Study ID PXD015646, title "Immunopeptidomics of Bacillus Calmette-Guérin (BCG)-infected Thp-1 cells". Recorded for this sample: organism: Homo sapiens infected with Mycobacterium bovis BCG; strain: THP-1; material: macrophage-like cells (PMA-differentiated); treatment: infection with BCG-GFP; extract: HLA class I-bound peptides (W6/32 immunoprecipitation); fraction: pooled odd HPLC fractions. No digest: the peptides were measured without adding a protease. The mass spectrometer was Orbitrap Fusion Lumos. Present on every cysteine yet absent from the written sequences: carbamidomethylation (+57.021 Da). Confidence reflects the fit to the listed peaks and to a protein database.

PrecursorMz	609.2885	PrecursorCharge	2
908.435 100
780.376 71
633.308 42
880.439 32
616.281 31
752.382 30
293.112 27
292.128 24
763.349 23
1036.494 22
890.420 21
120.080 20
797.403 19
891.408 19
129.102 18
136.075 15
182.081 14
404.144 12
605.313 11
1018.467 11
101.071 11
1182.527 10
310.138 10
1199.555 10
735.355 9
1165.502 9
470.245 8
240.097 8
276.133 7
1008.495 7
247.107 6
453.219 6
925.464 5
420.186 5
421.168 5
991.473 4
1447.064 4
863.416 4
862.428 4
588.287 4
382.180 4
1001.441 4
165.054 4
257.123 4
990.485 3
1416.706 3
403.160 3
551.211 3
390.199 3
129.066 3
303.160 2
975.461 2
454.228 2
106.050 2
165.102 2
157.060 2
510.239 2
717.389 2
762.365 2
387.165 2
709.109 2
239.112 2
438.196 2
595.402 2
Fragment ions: 182.08: y1 | 310.14: y2 | 438.20: y3 | 975.46: y7 | 470.25: b4 | 633.31: b5 | 780.38: b6 | 908.44: b7 | 1036.49: b8 | 292.13: y2-H2O | 293.11: y2-NH3 | 420.19: y3-H2O | 421.17: y3-NH3 | 382.18: b3-NH3 | 453.22: b4-NH3 | 616.28: b5-NH3 | 762.37: b6-H2O | 763.35: b6-NH3 | 890.42: b7-H2O | 891.41: b7-NH3 | 510.24: b8-NH3++ | 101.07: a1 | 605.31: a5 | 752.38: a6 | 880.44: a7 | 1008.50: a8 | 257.12: int QQ | 276.13: int FQ | 120.08: immonium F | 136.08: immonium Y
Suggested sequence: QNRAYFQQY (confidence 99%)
Precursor error: -0.1 ppm | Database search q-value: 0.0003 | Protein match: GDP-L-fucose synthase (GFUS, Q13630) | Measured neutral mass: 1216.562 Da | Order not fixed by the main ion series: Q1-N2, R3-A4